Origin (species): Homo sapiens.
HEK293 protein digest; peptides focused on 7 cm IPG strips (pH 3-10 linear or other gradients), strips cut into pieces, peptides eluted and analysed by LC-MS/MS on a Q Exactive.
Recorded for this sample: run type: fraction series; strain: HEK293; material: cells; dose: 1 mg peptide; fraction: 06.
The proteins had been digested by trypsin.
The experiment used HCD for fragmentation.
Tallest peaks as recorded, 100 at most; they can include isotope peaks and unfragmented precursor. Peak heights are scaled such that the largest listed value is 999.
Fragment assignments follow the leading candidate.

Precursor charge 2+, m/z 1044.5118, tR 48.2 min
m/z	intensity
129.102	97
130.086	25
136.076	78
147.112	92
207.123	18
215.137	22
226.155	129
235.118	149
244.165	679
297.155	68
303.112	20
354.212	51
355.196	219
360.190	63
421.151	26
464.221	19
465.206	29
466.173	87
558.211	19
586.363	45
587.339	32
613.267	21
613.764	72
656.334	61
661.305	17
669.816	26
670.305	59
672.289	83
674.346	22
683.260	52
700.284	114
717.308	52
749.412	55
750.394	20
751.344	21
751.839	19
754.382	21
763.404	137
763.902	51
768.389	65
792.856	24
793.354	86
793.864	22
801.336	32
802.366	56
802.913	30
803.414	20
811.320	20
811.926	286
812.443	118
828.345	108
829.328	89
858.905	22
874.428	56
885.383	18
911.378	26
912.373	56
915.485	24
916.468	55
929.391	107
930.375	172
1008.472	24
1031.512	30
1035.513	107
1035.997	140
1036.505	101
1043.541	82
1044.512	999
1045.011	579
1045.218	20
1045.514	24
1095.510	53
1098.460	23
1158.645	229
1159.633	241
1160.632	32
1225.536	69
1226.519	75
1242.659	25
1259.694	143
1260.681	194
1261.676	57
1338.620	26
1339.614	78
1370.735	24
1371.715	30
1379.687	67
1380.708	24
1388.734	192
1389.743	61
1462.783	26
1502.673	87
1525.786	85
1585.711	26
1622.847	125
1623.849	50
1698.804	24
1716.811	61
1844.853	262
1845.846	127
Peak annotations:
- 129.102: y1-18
- 130.086: y1-17
- 136.076: Y immonium
- 147.112: y1
- 207.123: int(PH-28)
- 215.137: int(TL)
- 226.155: y2-18
- 235.118: int(PH)
- 244.165: y2
- 303.112: int(GMN)
- 354.212: y3-18
- 355.196: y3-17
- 464.221: int(PHQT)
- 466.173: b4
- 613.764: b11^2
- 661.305: b12-18^2
- 670.305: b12^2
- 672.289: a6
- 683.260: b6-17
- 700.284: b6
- 749.412: y6
- 763.404: y13^2
- 763.902: y13^2 13C
- 793.354: b14-18^2
- 802.366: b14^2
- 802.913: y14-18^2
- 803.414: y14-18^2 13C
- 811.320: b7-17
- 811.926: y14^2
- 828.345: b7
- 858.905: b15^2
- 911.378: b8-18
- 912.373: b8-17
- 929.391: b8
- 1035.513: precursor-18^2
- 1035.997: precursor-17^2
- 1036.505: precursor-17^2 13C
- 1044.512: precursor^2
- 1045.011: precursor^2 13C
- 1045.514: precursor^2 13C2
- 1159.633: y10
- 1160.632: y10 13C
- 1226.519: b11
- 1242.659: y11-18
- 1260.681: y11
- 1261.676: y11 13C
- 1339.614: b12
- 1370.735: y12-18
- 1371.715: y12-17
- 1388.734: y12
- 1389.743: y12 13C
- 1502.673: b13
- 1525.786: y13
- 1585.711: b14-18
- 1622.847: y14
- 1623.849: y14 13C
- 1698.804: b15-18
- 1716.811: b15
- 1844.853: b16
- 1845.846: b16 13C
Best match: YGMNPHQTPAQ[Deamidated]LYTLQPK
Est. probability: 0.95
Runners-up: -
Modified residues: deamidation on Q11
Molecular formula: C94H142N24O28S
Precursor error: -2.7 ppm
Bond coverage: 12 of 17
From protein: Bifunctional purine biosynthesis protein ATIC (ATIC, P31939)
Position in protein: 208-225
Species: Homo sapiens